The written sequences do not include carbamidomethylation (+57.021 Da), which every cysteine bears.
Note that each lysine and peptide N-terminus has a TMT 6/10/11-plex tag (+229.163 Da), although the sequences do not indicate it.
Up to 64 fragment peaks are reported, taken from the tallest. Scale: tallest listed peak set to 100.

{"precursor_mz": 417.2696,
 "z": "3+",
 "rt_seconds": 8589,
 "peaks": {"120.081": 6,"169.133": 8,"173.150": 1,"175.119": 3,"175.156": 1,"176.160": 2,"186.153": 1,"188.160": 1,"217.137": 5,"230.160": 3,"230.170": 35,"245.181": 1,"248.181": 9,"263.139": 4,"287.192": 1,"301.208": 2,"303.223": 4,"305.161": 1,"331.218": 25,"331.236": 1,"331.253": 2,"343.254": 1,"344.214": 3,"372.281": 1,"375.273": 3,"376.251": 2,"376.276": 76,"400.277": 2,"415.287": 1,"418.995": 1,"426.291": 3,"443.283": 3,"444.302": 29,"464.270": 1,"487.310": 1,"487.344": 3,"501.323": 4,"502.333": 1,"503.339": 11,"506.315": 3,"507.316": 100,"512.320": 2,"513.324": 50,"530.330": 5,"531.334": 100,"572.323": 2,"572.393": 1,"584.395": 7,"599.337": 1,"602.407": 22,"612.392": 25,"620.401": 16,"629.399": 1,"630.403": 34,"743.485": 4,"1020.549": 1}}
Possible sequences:
1. TISVIMK (confidence 99%)
Chemical formula: C51[13C]8H106N10[15N]2O14S | Theoretical neutral mass: 1248.7881 Da | Share of listed intensity explained: 84% | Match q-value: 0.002 | Neutral mass: 1248.787 Da
Ions assigned: b3 at 531.334, y2 at 507.316, y1 at 376.276, b3-H2O at 513.324, whole tag at 230.170, b4 at 630.403, b2 at 444.302, b1 at 331.218, b4-H2O at 612.392, a4 at 602.407, y3 at 620.401, a3 at 503.339, a1 at 303.223, b5 at 743.485, b2-H2O at 426.291

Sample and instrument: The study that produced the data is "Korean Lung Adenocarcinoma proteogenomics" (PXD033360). The sample is from Homo sapiens. Sample conditions: material: lung tissue; clinical group: never-smoker lung adenocarcinoma without EGFR or ALK alteration; extract: tryptic peptides, high-pH reversed-phase fraction, global proteome; fraction: 1. Proteins were proteolysed with trypsin. Note that the data were acquired on Q Exactive with HCD fragmentation.